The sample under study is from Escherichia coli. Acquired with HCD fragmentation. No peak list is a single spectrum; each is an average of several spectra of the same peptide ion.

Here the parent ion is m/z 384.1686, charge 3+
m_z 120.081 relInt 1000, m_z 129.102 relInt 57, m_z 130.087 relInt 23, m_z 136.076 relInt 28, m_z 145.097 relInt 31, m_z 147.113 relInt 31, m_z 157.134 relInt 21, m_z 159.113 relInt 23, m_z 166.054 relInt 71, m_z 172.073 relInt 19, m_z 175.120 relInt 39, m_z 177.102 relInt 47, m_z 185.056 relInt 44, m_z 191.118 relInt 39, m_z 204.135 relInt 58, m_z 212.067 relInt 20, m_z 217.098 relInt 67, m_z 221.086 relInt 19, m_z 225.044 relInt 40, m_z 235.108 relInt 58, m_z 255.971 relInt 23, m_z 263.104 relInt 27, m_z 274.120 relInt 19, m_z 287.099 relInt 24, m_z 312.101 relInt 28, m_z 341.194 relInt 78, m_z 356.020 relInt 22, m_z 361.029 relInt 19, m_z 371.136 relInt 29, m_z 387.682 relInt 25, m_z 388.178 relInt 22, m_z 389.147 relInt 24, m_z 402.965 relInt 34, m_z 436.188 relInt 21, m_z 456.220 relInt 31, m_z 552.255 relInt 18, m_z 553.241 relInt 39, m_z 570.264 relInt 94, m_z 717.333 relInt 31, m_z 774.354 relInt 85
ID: FDNGFNDHGK
Certainty: 99%
Modified residues: none | Protein match: Outer membrane protein W (ompW, P0A915) | Residues whose order the peaks leave open: F1-D2
Explained peaks: 147.113: y1, 204.135: y2, 341.194: y3, 456.220: y4, 570.264: y5, 717.333: y6, 774.354: y7, 387.682: y7++, 263.104: b2, 129.102: y1-H2O, 130.087: y1-NH3, 552.255: y5-H2O, 553.241: y5-NH3, 436.188: y8-NH3++, 235.108: a2, 172.073: NG internal, 287.099: DNG internal, 120.081: imm F, 388.178: y7++ iso1